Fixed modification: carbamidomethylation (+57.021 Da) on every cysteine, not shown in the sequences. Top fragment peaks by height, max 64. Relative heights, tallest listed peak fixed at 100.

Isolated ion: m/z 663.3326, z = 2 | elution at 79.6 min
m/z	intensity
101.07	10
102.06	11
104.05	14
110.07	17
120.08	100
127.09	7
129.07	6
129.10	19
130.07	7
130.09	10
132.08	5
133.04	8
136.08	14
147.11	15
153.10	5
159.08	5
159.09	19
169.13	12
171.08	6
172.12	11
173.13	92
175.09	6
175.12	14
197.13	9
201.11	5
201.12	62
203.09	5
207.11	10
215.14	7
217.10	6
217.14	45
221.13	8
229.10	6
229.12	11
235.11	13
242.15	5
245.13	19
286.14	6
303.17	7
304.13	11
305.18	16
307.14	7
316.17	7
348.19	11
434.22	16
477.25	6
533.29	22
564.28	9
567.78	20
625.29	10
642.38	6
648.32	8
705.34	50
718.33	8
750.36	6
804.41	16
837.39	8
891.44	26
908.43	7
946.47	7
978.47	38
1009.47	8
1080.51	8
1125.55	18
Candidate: SLFSSVGDVESAK
Probability: 99%
Chemical formula: C57H92N14O22
Calculated mass: 1324.6511 Da
Precursor mass error: -0.3 ppm
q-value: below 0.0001
Assignments:
102.06: Imm-E
120.08: Imm-F
129.10: y1-H2O
130.09: y1-NH3
147.11: y1
159.08: int(SA)
173.13: a2
201.12: b2
207.11: int(FS-CO)
217.10: int(FS-H2O)
229.12: int(VE)
235.11: int(FS)
305.18: y3
348.19: b3
434.22: y4
533.29: y5
648.32: y6
705.34: y7
804.41: y8
891.44: y9
978.47: y10
1125.55: y11

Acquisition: Sample source (organism): Dicentrarchus labrax. Sample details: material: liver; time: 85 days of feeding. Digest: trypsin. Instrument | Q Exactive.